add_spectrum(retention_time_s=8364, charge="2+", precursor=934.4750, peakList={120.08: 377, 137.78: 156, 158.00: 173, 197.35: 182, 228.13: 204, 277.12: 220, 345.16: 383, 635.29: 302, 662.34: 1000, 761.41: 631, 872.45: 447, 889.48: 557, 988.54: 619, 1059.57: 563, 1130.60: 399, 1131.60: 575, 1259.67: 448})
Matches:
1. AGVSFFEAAVQVGTEDLK (confidence 90%)
Monoisotopic mass: 1866.9363 Da
Error: -0.5 ppm
Explained intensity: 76%
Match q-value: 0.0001
Protein: G-protein-signaling modulator 2 (GPSM2, P81274)
Species: Homo sapiens
Stretches of unproven order: A1-V3, S4-F6, G13-K18
Fragment assignments: Imm-F 120.08, b3 228.13, internal FE 277.12, y6 662.34, y7 761.41, y8-NH3 872.45, y8 889.48, y9 988.54, y10 1059.57, y11 1130.60, y12 1259.67

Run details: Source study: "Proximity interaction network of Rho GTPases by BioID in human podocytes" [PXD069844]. Sample source (organism): Homo sapiens. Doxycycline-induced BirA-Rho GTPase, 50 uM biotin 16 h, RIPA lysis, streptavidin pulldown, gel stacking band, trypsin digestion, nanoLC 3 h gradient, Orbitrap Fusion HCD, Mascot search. Sample conditions: material: immortalized podocytes, streptavidin pulldown; treatment: BioID bait Rac1; genotype: nucleotide-free mutant. The protease used was trypsin. The mass spectrometer used for acquisition was Orbitrap Fusion.